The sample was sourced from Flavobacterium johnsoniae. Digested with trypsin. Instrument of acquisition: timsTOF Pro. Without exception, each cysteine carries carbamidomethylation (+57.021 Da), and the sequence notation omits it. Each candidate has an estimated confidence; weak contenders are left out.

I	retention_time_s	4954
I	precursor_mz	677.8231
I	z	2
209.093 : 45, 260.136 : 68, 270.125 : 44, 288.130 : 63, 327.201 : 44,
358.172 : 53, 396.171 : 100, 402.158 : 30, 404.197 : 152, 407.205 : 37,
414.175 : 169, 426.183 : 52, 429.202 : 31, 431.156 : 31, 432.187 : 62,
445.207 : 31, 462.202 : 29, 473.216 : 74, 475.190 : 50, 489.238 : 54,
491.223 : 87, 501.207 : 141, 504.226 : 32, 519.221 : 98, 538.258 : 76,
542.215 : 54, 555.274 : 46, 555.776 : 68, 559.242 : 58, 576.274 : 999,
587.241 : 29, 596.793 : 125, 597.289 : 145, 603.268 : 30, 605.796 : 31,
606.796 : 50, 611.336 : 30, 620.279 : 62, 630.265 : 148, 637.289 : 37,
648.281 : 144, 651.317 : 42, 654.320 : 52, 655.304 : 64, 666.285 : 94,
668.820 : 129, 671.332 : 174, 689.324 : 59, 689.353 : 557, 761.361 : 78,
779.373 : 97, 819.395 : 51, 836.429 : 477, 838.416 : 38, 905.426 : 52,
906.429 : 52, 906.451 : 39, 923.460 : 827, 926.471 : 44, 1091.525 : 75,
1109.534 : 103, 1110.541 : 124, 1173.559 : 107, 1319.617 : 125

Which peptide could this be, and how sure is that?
{"GSTWSFISNNNK": "99%"}

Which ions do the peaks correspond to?
358.17,y3-NH3
414.18,b4-H2O
432.19,b4
489.24,y4
491.22,a5
501.21,b5-H2O
519.22,b5
555.27,y9^2
559.24,y5-NH3
576.27,y5
596.79,y10-H2O^2
597.29,y10-NH3^2
605.80,y10^2
648.28,b6-H2O
666.29,b6
668.82,precursor-H2O^2
689.35,y6
761.36,b7-H2O
779.37,b7
819.40,y7-NH3
836.43,y7
906.43,y8-NH3
923.46,y8
1091.53,y9-H2O
1109.53,y9
1110.54,y9+i

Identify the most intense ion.
Ion y5 is the peak at m/z 576.274: the last 5 residues (SNNNK), charge 1+.

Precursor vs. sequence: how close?
Expected m/z 677.8229; deviation +0.2 ppm.